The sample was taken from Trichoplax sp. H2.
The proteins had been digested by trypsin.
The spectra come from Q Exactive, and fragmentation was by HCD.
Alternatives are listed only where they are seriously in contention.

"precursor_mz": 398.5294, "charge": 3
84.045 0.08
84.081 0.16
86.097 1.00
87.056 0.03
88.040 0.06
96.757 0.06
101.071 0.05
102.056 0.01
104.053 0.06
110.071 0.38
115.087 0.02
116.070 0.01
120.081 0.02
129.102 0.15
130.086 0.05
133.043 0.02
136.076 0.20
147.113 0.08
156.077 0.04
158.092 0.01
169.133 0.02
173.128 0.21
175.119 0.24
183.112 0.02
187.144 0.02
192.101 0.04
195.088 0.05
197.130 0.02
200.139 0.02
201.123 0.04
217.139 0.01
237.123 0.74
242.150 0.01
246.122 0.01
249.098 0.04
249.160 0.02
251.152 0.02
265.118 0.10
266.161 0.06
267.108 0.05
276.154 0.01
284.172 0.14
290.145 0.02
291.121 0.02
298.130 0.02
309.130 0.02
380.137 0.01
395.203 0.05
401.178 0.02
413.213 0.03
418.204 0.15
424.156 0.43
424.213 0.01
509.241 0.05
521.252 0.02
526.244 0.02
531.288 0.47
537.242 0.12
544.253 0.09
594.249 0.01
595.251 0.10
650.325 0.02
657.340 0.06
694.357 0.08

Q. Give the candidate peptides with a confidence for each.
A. HGNDLLMEHK
Posterior probability: 99%

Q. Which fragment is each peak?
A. 86.097 = immonium L/I, 424.156 = b4+, 110.071 = immonium H, 84.081 = immonium K-NH3, 129.102 = y1-H2O+, 284.172 = y2+, 537.242 = b5+, 544.253 = y4+, 84.045 = immonium E-H2O, 147.113 = y1+, 657.340 = y5+, 88.040 = immonium D, 266.161 = y2-H2O+, 104.053 = immonium M, 195.088 = b2+, 267.108 = int. EH, 130.086 = y1-NH3+, 395.203 = y3-H2O+, 249.098 = int. EH-H2O, 87.056 = immonium N, 413.213 = y3+, 309.130 = b3+, 291.121 = b3-H2O+, 526.244 = y4-H2O+, 650.325 = b6+, 102.056 = immonium E

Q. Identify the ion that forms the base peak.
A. m/z 86.097 is identified as immonium L/I, representing the immonium ion of leucine or isoleucine.